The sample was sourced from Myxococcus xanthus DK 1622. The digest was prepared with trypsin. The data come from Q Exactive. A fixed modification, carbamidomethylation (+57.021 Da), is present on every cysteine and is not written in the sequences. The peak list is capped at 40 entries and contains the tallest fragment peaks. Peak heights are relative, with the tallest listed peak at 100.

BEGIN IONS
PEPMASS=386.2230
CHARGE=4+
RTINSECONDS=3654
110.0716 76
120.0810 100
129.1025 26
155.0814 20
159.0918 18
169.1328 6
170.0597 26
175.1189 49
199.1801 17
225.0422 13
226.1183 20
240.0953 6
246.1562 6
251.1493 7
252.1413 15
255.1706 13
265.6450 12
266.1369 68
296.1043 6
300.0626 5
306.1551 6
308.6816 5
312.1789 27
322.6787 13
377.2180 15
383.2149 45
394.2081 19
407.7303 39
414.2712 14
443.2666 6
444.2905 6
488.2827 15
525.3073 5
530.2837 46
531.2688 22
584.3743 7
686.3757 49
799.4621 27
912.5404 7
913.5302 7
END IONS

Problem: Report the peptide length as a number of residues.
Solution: Residues: 15.

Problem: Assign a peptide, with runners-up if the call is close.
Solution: VPGAPAHLLGVFAHR
Reliability: confident
Not ruled out: none close

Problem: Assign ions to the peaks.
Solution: 110.0716 = Imm-H, 120.0810 = Imm-F, 155.0814 = internal-PG, 169.1328 = a2+, 175.1189 = y1+, 226.1183 = internal-PGA, 251.1493 = internal-HL, 265.6450 = y4++, 306.1551 = internal-PAH, 312.1789 = y2+, 383.2149 = y3+, 394.2081 = internal-PGAPA, 525.3073 = y9++, 530.2837 = y4+, 531.2688 = internal-PGAPAH, 686.3757 = y6+, 799.4621 = y7+, 912.5404 = y8+, 913.5302 = b10+

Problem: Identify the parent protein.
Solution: Chemotaxis coupling protein CheW (MXAN_5151, Q1D219), residues 42 to 56.

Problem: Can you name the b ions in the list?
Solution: b10.